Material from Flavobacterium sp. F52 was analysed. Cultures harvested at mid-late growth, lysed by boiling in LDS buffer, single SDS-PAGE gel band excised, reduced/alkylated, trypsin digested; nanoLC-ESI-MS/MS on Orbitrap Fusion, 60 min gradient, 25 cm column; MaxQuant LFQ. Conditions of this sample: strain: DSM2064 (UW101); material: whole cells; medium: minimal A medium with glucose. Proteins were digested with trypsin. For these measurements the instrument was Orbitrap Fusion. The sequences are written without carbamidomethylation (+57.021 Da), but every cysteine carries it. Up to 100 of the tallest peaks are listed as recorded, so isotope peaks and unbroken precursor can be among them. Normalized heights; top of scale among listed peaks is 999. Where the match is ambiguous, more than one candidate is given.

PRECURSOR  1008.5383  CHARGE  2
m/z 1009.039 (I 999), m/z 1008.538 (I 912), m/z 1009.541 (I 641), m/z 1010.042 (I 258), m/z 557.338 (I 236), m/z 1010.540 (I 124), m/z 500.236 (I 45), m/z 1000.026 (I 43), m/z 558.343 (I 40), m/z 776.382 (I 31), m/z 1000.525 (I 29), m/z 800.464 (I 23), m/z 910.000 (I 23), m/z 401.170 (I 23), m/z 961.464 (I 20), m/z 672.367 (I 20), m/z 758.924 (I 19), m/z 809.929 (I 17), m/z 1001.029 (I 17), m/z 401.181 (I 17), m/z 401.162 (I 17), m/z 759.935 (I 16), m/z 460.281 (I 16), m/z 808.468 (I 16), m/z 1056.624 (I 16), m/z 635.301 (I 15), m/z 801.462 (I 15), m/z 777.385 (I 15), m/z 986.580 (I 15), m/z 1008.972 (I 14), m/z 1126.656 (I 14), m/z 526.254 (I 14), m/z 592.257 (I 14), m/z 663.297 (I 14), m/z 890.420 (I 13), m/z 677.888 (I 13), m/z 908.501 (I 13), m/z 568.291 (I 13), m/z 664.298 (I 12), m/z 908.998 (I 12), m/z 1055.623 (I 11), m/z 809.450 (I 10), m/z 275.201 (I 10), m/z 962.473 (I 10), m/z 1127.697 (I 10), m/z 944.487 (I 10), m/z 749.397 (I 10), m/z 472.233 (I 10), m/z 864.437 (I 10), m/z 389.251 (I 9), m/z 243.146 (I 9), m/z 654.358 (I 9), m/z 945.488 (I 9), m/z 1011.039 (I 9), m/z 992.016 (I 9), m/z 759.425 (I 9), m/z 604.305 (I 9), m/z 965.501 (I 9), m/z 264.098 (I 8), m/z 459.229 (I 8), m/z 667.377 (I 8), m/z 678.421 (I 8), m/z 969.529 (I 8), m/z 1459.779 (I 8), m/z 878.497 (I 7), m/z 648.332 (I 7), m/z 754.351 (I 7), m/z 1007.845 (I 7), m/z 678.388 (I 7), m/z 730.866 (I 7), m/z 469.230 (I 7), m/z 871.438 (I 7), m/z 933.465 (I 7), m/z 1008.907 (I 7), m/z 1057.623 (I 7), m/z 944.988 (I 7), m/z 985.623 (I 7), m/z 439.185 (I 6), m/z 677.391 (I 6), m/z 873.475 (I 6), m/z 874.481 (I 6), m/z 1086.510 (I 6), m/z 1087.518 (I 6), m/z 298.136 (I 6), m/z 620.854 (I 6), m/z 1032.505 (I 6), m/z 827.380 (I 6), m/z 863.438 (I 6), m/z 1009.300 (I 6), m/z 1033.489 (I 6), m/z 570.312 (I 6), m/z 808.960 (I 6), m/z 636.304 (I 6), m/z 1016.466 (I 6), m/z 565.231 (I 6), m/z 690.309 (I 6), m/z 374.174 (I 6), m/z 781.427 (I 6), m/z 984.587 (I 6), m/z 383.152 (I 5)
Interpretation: AEAEVYLNAAALKDPANKK (prob. 0.99)
Modifications: none
Calculated mass: 2015.0688 Da
Precursor error: -3.3 ppm
Matched intensity: 85%
Backbone bonds with an ion: 14 of 18
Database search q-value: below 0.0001
Observed mass: 2015.062 Da
Order taken from the database: A1-E2, A3-E4, A11-L12
Identified fragments:
- parent 2+ iso1, 1009.039
- parent 2+, 1008.538
- parent 2+ iso2, 1009.541
- parent 2+ iso3, 1010.042
- y5, 557.338
- b5, 500.236
- parent-NH3 2+, 1000.026
- y5 iso1, 558.343
- b7, 776.382
- parent-NH3 2+ iso1, 1000.525
- y7, 800.464
- b4, 401.170
- b9, 961.464
- y6, 672.367
- y14 2+, 758.924
- parent-NH3 2+ iso2, 1001.029
- y4, 460.281
- y15 2+, 808.468
- a6, 635.301
- y7 iso1, 801.462
- b7 iso1, 777.385
- y11, 1126.656
- b6, 663.297
- b8, 890.420
- y17 2+, 908.501
- b6 iso1, 664.298
- y17 2+ iso1, 908.998
- y10, 1055.623
- b9 iso1, 962.473
- y3, 389.251
- int(NK), 243.146
- y6-H2O, 654.358
- y14 2+ iso1, 759.425
- b17 2+, 871.438
- a9, 933.465
- y13 2+, 677.391
- b11-NH3, 1086.510
- b11-NH3 iso1, 1087.518
- y12 2+, 620.854
- b10, 1032.505
- a6 iso1, 636.304
- y9, 984.587
- b4-H2O, 383.152